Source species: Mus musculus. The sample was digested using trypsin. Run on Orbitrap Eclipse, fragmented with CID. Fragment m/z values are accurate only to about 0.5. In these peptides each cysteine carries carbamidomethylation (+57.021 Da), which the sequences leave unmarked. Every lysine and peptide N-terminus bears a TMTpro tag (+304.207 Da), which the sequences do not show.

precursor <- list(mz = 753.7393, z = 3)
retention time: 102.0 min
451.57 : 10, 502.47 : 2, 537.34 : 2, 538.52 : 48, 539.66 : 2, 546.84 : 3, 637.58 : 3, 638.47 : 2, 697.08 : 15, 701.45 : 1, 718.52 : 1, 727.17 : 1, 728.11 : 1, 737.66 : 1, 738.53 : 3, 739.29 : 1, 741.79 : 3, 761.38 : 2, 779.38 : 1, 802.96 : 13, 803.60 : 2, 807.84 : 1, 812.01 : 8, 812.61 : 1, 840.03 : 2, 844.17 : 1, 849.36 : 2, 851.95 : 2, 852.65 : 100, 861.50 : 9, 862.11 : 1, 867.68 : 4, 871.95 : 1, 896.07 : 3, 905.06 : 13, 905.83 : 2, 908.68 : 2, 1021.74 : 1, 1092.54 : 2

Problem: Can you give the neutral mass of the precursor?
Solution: The m/z less the proton mass (1.00728), all multiplied by 3, is 2258.196 Da.

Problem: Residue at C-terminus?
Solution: Lysine, written K.

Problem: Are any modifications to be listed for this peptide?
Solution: No modification to report.

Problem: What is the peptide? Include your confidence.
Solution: MEIDDLASNVETVSK (0.99)

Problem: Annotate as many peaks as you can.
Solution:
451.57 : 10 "y1", 502.47 : 2 "unknown", 537.34 : 2 "a2", 538.52 : 48 "y2", 539.66 : 2 "y2 iso1", 546.84 : 3 "b7^2", 637.58 : 3 "y3", 638.47 : 2 "unknown", 697.08 : 15 "b10^2", 701.45 : 1 "unknown", 718.52 : 1 "unknown", 727.17 : 1 "unknown", 728.11 : 1 "unknown", 737.66 : 1 "unknown", 738.53 : 3 "y4", 739.29 : 1 "unknown", 741.79 : 3 "unknown", 761.38 : 2 "unknown", 779.38 : 1 "unknown", 802.96 : 13 "b12-18^2", 803.60 : 2 "unknown", 807.84 : 1 "unknown", 812.01 : 8 "b12^2", 812.61 : 1 "unknown", 840.03 : 2 "unknown", 844.17 : 1 "unknown", 849.36 : 2 "unknown", 851.95 : 2 "unknown", 852.65 : 100 "b13-18^2", 861.50 : 9 "b13^2", 862.11 : 1 "unknown", 867.68 : 4 "y5", 871.95 : 1 "unknown", 896.07 : 3 "b14-18^2", 905.06 : 13 "b14^2", 905.83 : 2 "unknown", 908.68 : 2 "b5", 1021.74 : 1 "unknown", 1092.54 : 2 "unknown"